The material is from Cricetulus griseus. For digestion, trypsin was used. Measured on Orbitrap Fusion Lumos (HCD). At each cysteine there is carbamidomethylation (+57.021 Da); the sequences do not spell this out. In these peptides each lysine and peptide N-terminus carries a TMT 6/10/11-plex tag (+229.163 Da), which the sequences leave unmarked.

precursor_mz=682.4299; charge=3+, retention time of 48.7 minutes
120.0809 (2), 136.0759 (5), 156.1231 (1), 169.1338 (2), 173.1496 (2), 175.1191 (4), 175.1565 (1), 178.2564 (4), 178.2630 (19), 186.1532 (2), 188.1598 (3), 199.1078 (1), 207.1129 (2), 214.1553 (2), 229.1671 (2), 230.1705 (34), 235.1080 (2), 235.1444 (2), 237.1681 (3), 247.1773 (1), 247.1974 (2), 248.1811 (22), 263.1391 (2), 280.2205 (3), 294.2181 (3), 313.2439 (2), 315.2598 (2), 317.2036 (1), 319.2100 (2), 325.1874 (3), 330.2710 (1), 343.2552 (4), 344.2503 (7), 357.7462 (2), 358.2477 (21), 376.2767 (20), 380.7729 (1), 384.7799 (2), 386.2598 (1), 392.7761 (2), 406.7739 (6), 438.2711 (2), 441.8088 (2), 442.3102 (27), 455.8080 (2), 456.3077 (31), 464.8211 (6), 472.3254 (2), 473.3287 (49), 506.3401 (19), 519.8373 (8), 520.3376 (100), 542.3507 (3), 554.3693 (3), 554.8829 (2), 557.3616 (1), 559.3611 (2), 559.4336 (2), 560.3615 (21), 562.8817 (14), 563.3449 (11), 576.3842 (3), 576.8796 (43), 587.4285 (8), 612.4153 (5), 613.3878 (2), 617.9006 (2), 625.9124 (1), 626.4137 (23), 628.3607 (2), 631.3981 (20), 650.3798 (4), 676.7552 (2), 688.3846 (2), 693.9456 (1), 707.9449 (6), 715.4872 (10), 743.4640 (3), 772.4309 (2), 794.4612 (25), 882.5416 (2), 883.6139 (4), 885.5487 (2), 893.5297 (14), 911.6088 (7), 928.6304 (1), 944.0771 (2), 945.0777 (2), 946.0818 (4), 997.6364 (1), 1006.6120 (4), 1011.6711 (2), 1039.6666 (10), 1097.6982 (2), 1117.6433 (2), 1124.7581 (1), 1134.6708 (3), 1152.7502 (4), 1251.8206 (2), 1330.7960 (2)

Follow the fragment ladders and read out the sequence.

The 3+ precursor at m/z 682.4299 corresponds to a neutral mass of 2044.268 Da.

Take water plus a proton (19.018) as the start and read the y series from the C-terminus:
y1 376.2767: +357.2589 = K(+229.16)
y2 473.3287: +97.0520 = P
y3 560.3615: +87.0328 = S
y4 631.3981: +71.0366 = A
y5 794.4612: +163.0631 = Y
y6 893.5297: +99.0685 = V
y7 1006.6120: +113.0823 = L/I
y8 1134.6708: +128.0588 = Q
y10 1330.7960: +196.1252 = a gap consistent with P + V
From the last y ion to the intact peptide (MH+): 714.48 = a gap consistent with K(+229.16) + Q, after taking off the terminal +229.16

b series | from N-terminus | start H+ (1.007):
b1 587.4285: +586.4212 = K(+229.16) with the terminal +229.16
b2 715.4872: +128.0587 = Q
b4 911.6088: +196.1216 = a gap consistent with P + V
b5 1039.6666: +128.0578 = Q
b6 1152.7502: +113.0836 = L/I
b7 1251.8206: +99.0704 = V

From these steps alone: KQ[196.1216]QLVYASPK. L = Leu or Ile.

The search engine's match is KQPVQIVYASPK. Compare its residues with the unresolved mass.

PV accounts for the 196.1216 gap (calc. 196.121).
Total: 2044.265 Da calculated, 2044.268 Da from the precursor.

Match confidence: 99%
Fragment matches:
- 136.0759: immonium Y
- 207.1129: int YA-CO
- 230.1705: tag ion
- 235.1080: int YA
- 235.1444: int VY-CO
- 237.1681: y2^2
- 263.1391: int VY
- 294.2181: b1^2
- 325.1874: int QPV
- 358.2477: b2^2
- 376.2767: y1
- 406.7739: b3^2
- 438.2711: int PVQI
- 456.3077: b4^2
- 473.3287: y2
- 520.3376: b5^2
- 542.3507: y3-H2O
- 559.4336: a1
- 560.3615: y3
- 576.8796: b6^2
- 587.4285: b1
- 613.3878: y4-H2O
- 617.9006: b7-NH3^2
- 626.4137: b7^2
- 631.3981: y4
- 676.7552: precursor-NH3^3
- 707.9449: b8^2
- 715.4872: b2
- 743.4640: b9^2
- 794.4612: y5
- 883.6139: a4
- 893.5297: y6
- 911.6088: b4
- 1006.6120: y7
- 1011.6711: a5
- 1039.6666: b5
- 1117.6433: y8-NH3
- 1124.7581: a6
- 1134.6708: y8
- 1152.7502: b6
- 1251.8206: b7
- 1330.7960: y10